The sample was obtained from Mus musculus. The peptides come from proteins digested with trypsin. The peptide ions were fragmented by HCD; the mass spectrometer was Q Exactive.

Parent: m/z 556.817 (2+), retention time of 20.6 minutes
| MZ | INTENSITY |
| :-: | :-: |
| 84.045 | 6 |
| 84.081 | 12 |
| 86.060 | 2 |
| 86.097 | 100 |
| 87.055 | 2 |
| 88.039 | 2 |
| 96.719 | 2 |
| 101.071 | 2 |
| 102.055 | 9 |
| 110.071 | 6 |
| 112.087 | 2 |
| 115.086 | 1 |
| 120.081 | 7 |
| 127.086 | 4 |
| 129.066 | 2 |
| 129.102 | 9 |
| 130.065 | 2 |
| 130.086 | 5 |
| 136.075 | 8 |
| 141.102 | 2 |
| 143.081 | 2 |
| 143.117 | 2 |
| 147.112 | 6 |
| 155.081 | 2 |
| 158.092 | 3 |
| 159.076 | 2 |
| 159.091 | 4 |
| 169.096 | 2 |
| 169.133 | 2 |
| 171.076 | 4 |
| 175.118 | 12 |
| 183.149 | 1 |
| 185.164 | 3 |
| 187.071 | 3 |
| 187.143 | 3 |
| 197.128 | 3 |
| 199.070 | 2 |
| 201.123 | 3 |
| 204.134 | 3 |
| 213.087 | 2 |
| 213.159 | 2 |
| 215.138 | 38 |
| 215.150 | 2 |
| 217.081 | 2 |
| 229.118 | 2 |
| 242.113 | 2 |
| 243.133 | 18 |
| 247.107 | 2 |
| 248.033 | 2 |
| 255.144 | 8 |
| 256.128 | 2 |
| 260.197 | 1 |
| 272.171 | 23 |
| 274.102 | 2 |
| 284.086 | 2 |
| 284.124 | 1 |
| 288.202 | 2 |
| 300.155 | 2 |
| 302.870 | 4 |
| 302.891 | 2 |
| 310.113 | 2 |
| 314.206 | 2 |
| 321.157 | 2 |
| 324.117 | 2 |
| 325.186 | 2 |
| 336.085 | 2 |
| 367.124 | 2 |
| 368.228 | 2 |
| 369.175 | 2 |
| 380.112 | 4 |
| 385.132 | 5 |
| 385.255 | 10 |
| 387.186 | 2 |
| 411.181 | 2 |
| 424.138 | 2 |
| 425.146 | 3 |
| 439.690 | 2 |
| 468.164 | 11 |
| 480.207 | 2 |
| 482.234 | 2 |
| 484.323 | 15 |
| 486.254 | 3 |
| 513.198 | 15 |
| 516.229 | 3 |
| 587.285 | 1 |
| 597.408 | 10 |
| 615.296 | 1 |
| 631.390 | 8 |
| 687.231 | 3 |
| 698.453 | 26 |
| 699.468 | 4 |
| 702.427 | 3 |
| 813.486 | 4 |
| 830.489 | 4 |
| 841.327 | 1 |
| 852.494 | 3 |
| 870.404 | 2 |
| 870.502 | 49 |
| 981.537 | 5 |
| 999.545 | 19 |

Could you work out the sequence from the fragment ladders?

Neutral mass 1111.619 Da (precursor m/z 556.817, 2+).

From a start of water plus a proton (19.018), the y ions read from the C-terminal end:
y1 175.118: +156.100 = R
y2 272.171: +97.053 = P
y3 385.255: +113.084 = L/I
y4 484.323: +99.068 = V
y5 597.408: +113.085 = L/I
y6 698.453: +101.045 = T
y7 813.486: +115.033 = a mass that would fit D
y8 870.502: +57.016 = G
y9 999.545: +129.043 = E
Remaining mass between the last y ion and MH+: 113.08 = L/I

The b series goes from the N-terminus, and its starting value is a proton (1.007):
b2 243.133: +242.126 = maybe E + L/I, or K + N; order not shown
b3 300.155: +57.022 = G
b5 516.229: +216.074 = maybe D + T, or E + S; order not shown

So far the sequence reads LEG[115.033 Da]TLVLPR, with masses in place of the unread parts. I and L are not distinguished.

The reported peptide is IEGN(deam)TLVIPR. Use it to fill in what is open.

- N(deam): calculated 115.027, observed 115.033
Total: 1111.624 Da calculated, 1111.619 Da from the precursor.

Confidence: confident
Identified fragments: [(84.045, "imm. E-H2O"), (86.097, "imm. L/I"), (102.055, "imm. E"), (112.087, "imm. R-NH3"), (158.092, "y(1)-NH3"), (159.076, "internal EG-CO"), (175.118, "y(1)"), (185.164, "internal LV-CO"), (187.071, "internal EG"), (199.070, "internal N(deam)T-H2O"), (213.159, "internal LV"), (215.138, "a(2)"), (217.081, "internal N(deam)T"), (243.133, "b(2)"), (255.144, "y(2)-NH3"), (272.171, "y(2)"), (274.102, "internal GN(deam)T"), (300.155, "b(3)"), (314.206, "internal TLV"), (368.228, "y(3)-NH3"), (385.255, "y(3)"), (387.186, "internal GN(deam)TL"), (484.323, "y(4)"), (516.229, "b(5)"), (597.408, "y(5)"), (698.453, "y(6)"), (813.486, "y(7)"), (852.494, "y(8)-H2O"), (870.502, "y(8)"), (981.537, "y(9)-H2O"), (999.545, "y(9)")]